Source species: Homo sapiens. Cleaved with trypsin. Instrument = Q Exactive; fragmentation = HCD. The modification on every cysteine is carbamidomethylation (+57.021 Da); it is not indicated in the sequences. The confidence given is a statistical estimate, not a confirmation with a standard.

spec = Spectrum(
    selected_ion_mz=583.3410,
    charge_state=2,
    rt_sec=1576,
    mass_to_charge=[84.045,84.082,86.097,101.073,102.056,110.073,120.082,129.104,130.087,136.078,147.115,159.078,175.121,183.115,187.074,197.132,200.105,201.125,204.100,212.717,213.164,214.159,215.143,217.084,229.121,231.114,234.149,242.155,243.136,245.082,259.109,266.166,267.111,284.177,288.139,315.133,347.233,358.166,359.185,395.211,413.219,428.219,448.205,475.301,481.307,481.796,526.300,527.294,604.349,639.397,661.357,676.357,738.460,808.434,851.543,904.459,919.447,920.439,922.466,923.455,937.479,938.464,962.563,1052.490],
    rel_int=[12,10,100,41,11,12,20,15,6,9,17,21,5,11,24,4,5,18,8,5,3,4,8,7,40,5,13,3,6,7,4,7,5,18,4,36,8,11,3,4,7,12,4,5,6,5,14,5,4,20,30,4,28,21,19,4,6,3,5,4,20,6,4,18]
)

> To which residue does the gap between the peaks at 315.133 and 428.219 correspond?
Observed difference: 113.086. Matching residue: leucine or isoleucine (L/I). Residue mass: 113.084.

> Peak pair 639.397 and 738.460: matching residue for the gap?
That is a gap of 99.063, so it matches valine (V) (residue mass 99.068).

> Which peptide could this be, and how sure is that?
- DAQIVIIEHK (99%)

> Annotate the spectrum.
immonium E-H2O 84.045; immonium K-NH3 84.082; immonium L/I 86.097; immonium Q 101.073; immonium E 102.056; immonium H 110.073; y1-H2O 129.104; y1-NH3 130.087; y1 147.115; a2 159.078; b2 187.074; y2-H2O 266.166; y2 284.177; b3 315.133; y3-H2O 395.211; y3 413.219; b4 428.219; y8-NH3++ 481.796; y4 526.300; b5 527.294; y5 639.397; y6 738.460; y7 851.543

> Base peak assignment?
For m/z 86.097, the assignment is immonium L/I: the immonium ion of leucine or isoleucine.

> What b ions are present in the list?
b2, b3, b4 and b5.

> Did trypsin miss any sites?
None present.

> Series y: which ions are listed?
y1, y2, y3, y4, y5, y6 and y7.